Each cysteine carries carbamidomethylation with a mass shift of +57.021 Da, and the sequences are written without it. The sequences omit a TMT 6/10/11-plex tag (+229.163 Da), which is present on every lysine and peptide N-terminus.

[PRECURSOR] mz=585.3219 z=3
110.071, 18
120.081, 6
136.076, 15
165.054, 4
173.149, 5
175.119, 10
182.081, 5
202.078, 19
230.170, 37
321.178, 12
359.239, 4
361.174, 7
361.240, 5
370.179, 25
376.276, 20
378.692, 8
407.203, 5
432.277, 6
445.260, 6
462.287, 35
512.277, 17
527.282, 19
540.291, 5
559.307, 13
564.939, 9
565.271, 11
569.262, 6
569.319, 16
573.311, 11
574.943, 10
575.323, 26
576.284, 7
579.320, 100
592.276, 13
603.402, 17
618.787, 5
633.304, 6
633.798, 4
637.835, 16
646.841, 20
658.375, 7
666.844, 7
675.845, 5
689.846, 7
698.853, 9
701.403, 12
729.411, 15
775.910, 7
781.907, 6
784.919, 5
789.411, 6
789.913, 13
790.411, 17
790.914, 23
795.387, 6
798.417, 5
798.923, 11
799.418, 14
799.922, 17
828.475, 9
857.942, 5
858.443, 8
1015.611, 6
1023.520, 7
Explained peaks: 376.276 y1; 603.402 y4; 378.692 y5^2; 407.203 y6^2; 445.260 b2; 559.307 b3; 658.375 b4; 729.411 b5; 828.475 b6; 370.179 y5-NH3^2; 795.387 y6-H2O; 540.291 y9-NH3^2; 646.841 y11-NH3^2; 579.320 prec-H2O^3; 230.170 tag ion
Candidates, best first:
1. SQNVAVIGDGGIK with a calcium ion in place of two protons (+37.947 Da); the site is not settled - 90%
Protein match: Inosine-5'-monophosphate dehydrogenase (guaB, A0A411DHV2) | Protein positions: 332-344

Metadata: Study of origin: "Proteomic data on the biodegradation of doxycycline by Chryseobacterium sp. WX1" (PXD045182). In terms of species, the sample is from Chryseobacterium sp. P567. Experimental condition: strain: WX1; material: cells; time: 24 h; medium: doxycycline degradation medium. The proteins had been digested by trypsin. The spectra come from Orbitrap Exploris 480, and fragmentation was by HCD.